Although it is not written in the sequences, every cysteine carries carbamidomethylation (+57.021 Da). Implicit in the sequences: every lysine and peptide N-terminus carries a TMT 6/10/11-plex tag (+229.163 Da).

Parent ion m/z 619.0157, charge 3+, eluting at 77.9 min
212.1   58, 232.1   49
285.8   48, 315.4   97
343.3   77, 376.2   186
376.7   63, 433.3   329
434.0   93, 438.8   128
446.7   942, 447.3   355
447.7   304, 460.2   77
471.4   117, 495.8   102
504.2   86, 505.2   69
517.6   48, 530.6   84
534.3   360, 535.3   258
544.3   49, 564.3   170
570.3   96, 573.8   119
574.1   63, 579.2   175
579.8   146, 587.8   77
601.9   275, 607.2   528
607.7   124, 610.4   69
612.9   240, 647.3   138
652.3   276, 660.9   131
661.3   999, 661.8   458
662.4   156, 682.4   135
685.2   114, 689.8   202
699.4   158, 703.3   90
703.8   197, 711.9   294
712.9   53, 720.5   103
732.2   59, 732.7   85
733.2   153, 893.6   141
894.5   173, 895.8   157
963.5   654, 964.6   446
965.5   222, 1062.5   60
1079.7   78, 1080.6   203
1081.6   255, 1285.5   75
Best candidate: ITLYENPNFTGK (prob. 99%)
PTMs: only the fixed ones
Molecular formula: C80[13C]8H137N17[15N]2O24
Calculated monoisotopic mass: 1854.0293 Da
Precursor error: -2.2 ppm
Cleavages seen: 9 of 11
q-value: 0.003
From protein: Beta-crystallin B2 (CRYBB2, P02522)
Organism: Bos taurus
Precursor neutral mass: 1854.025 Da
Peak annotations:
315.4: a1
343.3: b1
376.2: y1
433.3: y2
446.7: y6++
504.2: y7++
530.6: b7++
534.3: y3
587.8: b8++
652.3: b9-H2O++
661.3: b9++
711.9: b10++
720.5: b4
963.5: b6
964.6: b6 M+1

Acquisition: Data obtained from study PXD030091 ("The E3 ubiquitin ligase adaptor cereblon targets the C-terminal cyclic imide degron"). The study's record names Homo sapiens and Bos taurus. Sample details: material: eye lens; extract: tryptic peptides, high-pH reversed-phase fraction; fraction: 4. Peptides were produced with trypsin as the protease. Run on Orbitrap Fusion Lumos, fragmented with CID. Fragments were measured at unit resolution, so match them within 0.5 m/z.